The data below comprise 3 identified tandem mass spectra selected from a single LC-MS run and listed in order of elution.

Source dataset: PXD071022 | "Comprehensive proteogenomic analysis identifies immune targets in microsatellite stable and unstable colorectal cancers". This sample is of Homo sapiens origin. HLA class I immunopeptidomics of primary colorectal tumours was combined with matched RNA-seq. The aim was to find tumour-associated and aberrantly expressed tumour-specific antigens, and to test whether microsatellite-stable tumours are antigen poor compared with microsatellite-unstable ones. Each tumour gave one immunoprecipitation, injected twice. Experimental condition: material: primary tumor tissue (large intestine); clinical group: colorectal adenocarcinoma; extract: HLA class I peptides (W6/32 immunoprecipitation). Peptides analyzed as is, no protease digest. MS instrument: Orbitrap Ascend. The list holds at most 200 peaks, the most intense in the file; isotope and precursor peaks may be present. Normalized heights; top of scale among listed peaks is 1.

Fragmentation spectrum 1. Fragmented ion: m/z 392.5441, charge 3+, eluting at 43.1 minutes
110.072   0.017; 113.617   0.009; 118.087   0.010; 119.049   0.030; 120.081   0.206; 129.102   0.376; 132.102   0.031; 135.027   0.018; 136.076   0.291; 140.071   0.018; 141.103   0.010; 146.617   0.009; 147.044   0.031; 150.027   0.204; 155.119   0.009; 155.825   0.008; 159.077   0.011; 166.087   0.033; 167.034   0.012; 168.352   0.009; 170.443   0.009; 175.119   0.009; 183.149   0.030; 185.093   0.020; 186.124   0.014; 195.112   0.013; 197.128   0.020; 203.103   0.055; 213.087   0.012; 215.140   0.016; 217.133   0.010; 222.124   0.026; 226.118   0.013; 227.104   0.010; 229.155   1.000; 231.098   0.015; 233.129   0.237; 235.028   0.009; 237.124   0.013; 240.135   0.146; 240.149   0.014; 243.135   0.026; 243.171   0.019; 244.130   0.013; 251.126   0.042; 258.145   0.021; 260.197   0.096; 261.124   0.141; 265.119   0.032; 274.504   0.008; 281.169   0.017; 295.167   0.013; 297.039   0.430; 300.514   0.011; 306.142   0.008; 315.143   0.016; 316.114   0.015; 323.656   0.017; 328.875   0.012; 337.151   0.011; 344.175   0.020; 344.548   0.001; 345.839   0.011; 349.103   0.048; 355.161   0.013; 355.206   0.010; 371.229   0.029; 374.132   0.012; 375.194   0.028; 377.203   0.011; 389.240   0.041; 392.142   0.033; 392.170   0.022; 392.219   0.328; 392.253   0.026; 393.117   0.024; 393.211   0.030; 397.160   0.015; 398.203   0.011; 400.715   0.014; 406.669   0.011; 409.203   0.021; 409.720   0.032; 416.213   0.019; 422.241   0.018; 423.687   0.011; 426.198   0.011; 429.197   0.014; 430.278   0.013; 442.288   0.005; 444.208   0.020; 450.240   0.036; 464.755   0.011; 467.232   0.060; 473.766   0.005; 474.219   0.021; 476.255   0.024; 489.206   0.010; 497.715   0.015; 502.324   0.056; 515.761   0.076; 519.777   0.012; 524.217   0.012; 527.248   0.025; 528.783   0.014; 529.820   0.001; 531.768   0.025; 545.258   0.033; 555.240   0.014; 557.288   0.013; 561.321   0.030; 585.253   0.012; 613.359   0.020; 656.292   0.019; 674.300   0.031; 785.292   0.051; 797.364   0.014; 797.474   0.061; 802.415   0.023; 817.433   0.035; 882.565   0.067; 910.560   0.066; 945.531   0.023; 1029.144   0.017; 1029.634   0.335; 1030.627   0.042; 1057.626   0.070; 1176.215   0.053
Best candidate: TEKDAELEKL
Certainty: probable, 90%
Interpreted peaks:
* 132.102 = y1
* 203.103 = a2
* 213.087 = b2-H2O
* 231.098 = b2
* 243.171 = y2-NH3
* 260.197 = y2
* 371.229 = y3-H2O
* 389.240 = y3
* 464.755 = y8-NH3²⁺
* 474.219 = b4
* 502.324 = y4
* 527.248 = b5-H2O
* 528.783 = y9-H2O²⁺
* 545.258 = b5
* 613.359 = y5-H2O
* 656.292 = b6-H2O
* 674.300 = b6
* 817.433 = y7
* 945.531 = y8

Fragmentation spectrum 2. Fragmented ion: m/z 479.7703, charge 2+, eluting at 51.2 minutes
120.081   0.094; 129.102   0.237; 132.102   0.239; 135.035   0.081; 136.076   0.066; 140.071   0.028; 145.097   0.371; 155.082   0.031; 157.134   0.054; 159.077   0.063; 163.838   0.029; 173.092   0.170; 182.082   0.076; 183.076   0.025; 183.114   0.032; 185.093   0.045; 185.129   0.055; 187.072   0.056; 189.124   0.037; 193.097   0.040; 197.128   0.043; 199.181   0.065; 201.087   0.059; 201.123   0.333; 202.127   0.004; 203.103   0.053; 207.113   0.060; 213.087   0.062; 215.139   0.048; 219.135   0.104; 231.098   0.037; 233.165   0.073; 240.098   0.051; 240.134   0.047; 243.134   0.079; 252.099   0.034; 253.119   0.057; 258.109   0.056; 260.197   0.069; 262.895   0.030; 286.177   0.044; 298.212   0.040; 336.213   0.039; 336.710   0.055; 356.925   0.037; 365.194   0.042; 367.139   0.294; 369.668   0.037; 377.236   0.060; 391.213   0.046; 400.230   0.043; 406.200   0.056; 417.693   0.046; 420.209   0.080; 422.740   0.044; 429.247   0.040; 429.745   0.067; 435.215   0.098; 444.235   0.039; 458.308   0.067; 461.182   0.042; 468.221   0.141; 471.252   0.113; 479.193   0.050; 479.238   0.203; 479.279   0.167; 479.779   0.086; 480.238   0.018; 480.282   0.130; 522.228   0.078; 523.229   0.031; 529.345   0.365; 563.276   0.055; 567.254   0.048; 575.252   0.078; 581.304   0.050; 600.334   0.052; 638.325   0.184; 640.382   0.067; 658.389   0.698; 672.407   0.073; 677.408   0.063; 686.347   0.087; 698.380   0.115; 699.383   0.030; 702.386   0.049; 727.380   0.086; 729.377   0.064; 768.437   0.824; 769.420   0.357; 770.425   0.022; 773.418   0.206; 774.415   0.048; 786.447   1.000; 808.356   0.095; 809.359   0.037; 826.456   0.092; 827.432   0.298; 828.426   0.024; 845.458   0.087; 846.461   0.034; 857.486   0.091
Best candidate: TAQEARLGL
Certainty: secure, 99%
Interpreted peaks:
* 132.102 = y1
* 145.097 = a2
* 155.082 = b2-H2O
* 173.092 = b2
* 183.076 = internal EA-H2O
* 189.124 = y2
* 201.087 = internal EA
* 240.098 = internal QE-H2O
* 258.109 = internal QE
* 429.247 = y8²⁺
* 458.308 = y4
* 471.252 = parent-NH3²⁺
* 529.345 = y5
* 640.382 = y6-H2O
* 658.389 = y6
* 768.437 = y7-H2O
* 769.420 = y7-NH3
* 770.425 = y7-NH3+i
* 786.447 = y7
* 827.432 = b8
* 857.486 = y8

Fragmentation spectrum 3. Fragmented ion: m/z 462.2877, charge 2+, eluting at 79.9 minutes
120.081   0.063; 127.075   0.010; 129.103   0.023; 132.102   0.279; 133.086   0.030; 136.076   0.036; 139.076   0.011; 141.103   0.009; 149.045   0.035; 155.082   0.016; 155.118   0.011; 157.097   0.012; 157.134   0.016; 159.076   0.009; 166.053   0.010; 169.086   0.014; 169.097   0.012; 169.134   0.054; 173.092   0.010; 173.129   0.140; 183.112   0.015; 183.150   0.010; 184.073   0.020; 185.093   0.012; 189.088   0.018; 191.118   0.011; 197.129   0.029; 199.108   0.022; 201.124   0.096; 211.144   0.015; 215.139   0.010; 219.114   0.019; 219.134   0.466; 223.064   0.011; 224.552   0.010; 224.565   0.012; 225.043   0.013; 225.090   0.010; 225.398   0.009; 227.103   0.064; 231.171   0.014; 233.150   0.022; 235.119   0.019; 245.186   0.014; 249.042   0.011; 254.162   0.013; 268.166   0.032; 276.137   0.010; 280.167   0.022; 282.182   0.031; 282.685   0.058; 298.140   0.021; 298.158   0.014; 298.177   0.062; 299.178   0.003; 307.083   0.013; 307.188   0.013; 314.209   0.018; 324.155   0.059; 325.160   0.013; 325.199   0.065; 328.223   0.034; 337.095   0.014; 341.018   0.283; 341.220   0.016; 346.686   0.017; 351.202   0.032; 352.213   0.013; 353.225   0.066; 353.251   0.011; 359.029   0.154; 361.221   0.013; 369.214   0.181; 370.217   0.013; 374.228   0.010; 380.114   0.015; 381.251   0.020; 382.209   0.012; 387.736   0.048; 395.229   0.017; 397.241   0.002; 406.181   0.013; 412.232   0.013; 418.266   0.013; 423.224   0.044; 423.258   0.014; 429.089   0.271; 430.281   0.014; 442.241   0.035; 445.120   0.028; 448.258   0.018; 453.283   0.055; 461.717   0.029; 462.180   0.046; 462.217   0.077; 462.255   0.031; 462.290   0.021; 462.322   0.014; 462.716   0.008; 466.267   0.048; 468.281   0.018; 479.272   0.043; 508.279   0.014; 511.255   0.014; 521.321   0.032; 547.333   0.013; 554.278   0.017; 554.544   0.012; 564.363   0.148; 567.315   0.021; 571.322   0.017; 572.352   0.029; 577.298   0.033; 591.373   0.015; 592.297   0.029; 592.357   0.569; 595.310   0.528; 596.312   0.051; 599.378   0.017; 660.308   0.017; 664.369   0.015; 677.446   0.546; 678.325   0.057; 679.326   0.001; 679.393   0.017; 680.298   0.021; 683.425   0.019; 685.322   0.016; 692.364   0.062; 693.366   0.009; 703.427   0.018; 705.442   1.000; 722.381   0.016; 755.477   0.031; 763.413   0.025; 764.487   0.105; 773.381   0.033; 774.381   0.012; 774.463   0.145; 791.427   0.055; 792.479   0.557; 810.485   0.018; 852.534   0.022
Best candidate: APRPGLLSL
Certainty: secure, 99%
Interpreted peaks:
* 132.102 = y1
* 141.103 = a2
* 155.082 = internal PG
* 169.097 = b2
* 201.124 = y2-H2O
* 219.134 = y2
* 254.162 = internal PR
* 268.166 = internal PGL
* 307.188 = b3-H2O
* 314.209 = y3-H2O
* 325.199 = b3
* 353.225 = b7²⁺
* 381.251 = internal PGLL
* 387.736 = b8-H2O²⁺
* 453.283 = parent-H2O²⁺
* 462.290 = parent²⁺
* 468.281 = internal PGLLS
* 479.272 = b5
* 521.321 = internal PRPGL
* 564.363 = a6
* 592.357 = b6
* 599.378 = y6
* 677.446 = a7
* 705.442 = b7
* 755.477 = y7
* 774.463 = b8-H2O
* 792.479 = b8
* 852.534 = y8